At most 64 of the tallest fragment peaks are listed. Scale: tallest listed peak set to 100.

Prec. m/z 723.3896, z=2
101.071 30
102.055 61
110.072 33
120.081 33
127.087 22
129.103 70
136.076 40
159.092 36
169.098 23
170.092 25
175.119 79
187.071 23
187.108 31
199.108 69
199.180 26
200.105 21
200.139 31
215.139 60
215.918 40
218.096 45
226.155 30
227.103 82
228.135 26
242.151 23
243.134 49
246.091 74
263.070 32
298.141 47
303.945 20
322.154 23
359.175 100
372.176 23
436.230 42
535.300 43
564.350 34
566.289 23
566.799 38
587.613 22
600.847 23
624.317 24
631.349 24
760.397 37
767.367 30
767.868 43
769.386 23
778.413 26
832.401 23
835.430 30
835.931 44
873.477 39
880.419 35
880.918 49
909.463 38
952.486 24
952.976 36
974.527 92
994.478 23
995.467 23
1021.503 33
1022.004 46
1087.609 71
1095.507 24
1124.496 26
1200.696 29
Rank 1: NMLLTLEQEAKR
Confidence: probable, 90%
Other contenders: none found
Modifications: none
Formula: C61H108N18O20S
Monoisotopic mass: 1444.7708 Da
Species: Mus musculus
Neutral mass: 1444.765 Da
Stretches of unproven order: N1-M2, Q8-K11
Identified fragments:
- 175.119: y1+ +R
- 631.349: y5+
- 760.397: y6+ +E
- 873.477: y7+ +L
- 974.527: y8+ +T
- 1087.609: y9+ +L
- 1200.696: y10+ +L
- 600.847: y10++
- 246.091: b2+ +NM
- 359.175: b3+ +L
- 535.300: y9-H2O++
- 218.096: a2+
- 101.071: immonium Q
- 102.055: immonium E

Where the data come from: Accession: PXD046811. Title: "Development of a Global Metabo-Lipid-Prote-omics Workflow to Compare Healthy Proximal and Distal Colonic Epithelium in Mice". The specimen is from Mus musculus. Recorded for this sample: genotype: wild type; health: healthy. Proteolytic enzyme: trypsin. Mass spectrometer Q Exactive HF-X, fragmentation HCD.